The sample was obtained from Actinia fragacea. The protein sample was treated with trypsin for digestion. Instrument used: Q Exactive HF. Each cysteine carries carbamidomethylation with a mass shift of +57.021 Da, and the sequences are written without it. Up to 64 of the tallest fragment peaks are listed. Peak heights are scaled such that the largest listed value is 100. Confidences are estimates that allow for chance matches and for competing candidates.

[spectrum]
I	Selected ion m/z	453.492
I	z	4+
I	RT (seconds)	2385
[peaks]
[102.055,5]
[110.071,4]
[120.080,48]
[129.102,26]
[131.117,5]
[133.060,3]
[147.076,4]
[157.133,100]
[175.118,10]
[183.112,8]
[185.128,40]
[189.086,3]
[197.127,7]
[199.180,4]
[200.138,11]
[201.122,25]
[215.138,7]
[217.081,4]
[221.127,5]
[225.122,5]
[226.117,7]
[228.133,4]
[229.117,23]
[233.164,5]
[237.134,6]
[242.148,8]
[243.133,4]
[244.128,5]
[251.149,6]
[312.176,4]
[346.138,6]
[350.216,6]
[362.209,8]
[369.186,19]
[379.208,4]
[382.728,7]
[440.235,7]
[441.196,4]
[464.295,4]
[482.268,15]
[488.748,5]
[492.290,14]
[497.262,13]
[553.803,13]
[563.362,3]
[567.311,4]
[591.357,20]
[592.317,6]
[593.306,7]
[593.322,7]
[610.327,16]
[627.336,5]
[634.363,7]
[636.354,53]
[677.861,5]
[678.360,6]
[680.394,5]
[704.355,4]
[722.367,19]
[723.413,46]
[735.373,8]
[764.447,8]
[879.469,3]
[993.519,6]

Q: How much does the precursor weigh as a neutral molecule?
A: With 1.00728 as the proton mass, (m/z − 1.00728) × 4 = 1809.939 Da.

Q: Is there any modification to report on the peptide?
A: No, nothing to report.

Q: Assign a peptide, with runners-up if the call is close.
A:
1. VELDTFLNDKPVQHR, probability 0.99

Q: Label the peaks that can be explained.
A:
y1: 175.118
y2: 312.176
y3: 440.235
y5: 636.354
y6: 764.447
y6++: 382.728
y7: 879.469
y8: 993.519
y8++: 497.262
y9++: 553.803
y10++: 627.336
y11++: 677.861
y12++: 735.373
b2: 229.117
y8-NH3++: 488.748
a2: 201.122
E immonium: 102.055
H immonium: 110.071
F immonium: 120.080
y11++ iso1: 678.360

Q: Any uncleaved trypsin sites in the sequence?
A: No missed cleavages.